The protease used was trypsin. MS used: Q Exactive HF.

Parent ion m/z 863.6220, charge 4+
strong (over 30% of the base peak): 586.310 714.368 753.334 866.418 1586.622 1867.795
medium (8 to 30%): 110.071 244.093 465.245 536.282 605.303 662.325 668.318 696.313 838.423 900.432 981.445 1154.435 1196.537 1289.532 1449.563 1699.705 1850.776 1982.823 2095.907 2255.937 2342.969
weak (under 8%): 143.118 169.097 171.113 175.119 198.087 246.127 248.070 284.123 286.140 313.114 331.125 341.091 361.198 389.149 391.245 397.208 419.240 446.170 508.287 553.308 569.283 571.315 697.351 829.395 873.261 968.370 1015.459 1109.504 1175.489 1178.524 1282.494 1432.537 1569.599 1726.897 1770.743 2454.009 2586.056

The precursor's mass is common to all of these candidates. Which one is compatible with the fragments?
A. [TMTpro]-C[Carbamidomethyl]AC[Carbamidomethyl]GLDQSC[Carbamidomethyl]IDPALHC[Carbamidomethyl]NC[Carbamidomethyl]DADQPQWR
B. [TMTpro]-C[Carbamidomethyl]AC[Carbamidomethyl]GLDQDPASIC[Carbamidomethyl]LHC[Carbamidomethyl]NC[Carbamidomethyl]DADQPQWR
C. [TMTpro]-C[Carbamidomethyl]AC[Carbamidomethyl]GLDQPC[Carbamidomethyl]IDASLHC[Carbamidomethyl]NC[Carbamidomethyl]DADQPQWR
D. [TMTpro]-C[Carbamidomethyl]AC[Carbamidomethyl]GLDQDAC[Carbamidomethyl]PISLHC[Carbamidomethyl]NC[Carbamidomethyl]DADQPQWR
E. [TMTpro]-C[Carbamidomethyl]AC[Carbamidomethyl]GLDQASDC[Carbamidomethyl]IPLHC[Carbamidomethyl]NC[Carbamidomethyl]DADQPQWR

Candidate A. Matched b and y ion counts: 27 for A, 21 for B, 21 for C, 21 for D and 21 for E.

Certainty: very high, 99%
Peak identities: immonium H = 110.071, int GL-CO = 143.118, int PA = 169.097, int GL = 171.113, y1 = 175.119, int DQ = 244.093, int SC[Carbamidomethyl] = 248.070, int DPA = 284.123, int GLD = 286.140, int DQS-H2O = 313.114, int DQS = 331.125, y2 = 361.198, int C[Carbamidomethyl]ID = 389.149, int IDPA = 397.208, int PALH = 419.240, int C[Carbamidomethyl]GLD = 446.170, b1 = 465.245, a2 = 508.287, b2 = 536.282, y4-NH3 = 569.283, y4 = 586.310, a3 = 668.318, b3 = 696.313, y5 = 714.368, b4 = 753.334, y6 = 829.395, a5 = 838.423, b5 = 866.418, y7 = 900.432, b6 = 981.445, y8 = 1015.459, b7 = 1109.504, y9 = 1175.489, b8-H2O = 1178.524, b8 = 1196.537, y10 = 1289.532, y11-NH3 = 1432.537, y11 = 1449.563, y12-NH3 = 1569.599, y12 = 1586.622, y13 = 1699.705, y14 = 1770.743, y15-NH3 = 1850.776, y15 = 1867.795, y16 = 1982.823, y17 = 2095.907, y18 = 2255.937, y19 = 2342.969, y20-NH3 = 2454.009, y21 = 2586.056